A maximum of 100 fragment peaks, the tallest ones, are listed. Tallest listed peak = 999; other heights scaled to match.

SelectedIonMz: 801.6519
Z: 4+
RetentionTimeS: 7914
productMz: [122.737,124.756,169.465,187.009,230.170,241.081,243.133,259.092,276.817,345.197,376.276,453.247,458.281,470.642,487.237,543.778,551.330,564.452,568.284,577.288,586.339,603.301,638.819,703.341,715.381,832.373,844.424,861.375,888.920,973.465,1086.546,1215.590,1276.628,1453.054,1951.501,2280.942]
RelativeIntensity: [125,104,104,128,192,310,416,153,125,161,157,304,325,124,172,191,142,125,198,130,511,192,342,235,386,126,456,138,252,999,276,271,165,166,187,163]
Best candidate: (tmt)-DIQEEELEVLLEEEAAGGDEDREK(tmt)
Estimated probability: 99%
Runners-up: none
Molecular formula: C129[13C]8H221N31[15N]2O54
Calculated mass: 3202.5771 Da
Precursor error: +0.4 ppm
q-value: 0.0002
Protein match: Unconventional myosin-IXb (MYO9B, Q13459)
Precursor neutral mass: 3202.578 Da
Order not fixed by the main ion series: V9-L10, L11-E13, A16-D19, E20-E23
Ions assigned: 376.276 = y1, 453.247 = y5^2+, 603.301 = y9^2+, 1276.628 = y10, 638.819 = y10^2+, 703.341 = y11^2+, 888.920 = y14^2+, 345.197 = b1, 458.281 = b2, 586.339 = b3, 715.381 = b4, 844.424 = b5, 973.465 = b6, 1086.546 = b7, 1215.590 = b8, 241.081 = EE-H2O internal, 243.133 = EL internal, 259.092 = EE internal, 230.170 = tag ion

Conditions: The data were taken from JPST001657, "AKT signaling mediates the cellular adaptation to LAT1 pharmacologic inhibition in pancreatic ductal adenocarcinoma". Organism: Homo sapiens. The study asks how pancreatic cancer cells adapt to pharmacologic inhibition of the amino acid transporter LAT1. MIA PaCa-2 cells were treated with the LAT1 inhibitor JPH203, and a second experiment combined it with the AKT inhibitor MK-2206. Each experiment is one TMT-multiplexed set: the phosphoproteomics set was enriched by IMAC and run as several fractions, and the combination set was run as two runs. Proteolysis was carried out with trypsin. Acquired on Q Exactive.